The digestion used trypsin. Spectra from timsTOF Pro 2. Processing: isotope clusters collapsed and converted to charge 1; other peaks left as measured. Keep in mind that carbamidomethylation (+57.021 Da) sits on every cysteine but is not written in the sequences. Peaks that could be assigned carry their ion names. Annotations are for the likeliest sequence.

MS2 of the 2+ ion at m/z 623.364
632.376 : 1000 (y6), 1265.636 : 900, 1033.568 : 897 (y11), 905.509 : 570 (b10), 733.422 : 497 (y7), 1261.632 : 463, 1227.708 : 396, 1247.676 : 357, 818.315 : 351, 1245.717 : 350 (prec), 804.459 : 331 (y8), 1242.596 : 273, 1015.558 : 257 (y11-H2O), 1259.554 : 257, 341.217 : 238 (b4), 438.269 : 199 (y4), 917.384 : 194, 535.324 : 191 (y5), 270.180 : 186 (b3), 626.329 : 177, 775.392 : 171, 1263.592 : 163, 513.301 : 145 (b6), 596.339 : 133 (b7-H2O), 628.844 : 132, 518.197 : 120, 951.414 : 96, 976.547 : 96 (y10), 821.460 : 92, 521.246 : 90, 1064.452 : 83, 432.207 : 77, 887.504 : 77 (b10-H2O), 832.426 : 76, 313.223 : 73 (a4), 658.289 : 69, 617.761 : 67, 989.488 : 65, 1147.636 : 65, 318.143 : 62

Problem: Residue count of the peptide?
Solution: The peptide has 13 residues.

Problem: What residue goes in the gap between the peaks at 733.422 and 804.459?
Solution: A residue mass of 71.037, that of alanine (A), matches the observed gap of 71.037.

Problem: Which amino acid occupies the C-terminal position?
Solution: The residue is lysine (K).

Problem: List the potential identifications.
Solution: LVGATATPPPPPK (very high, 99%)

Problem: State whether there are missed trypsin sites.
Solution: None.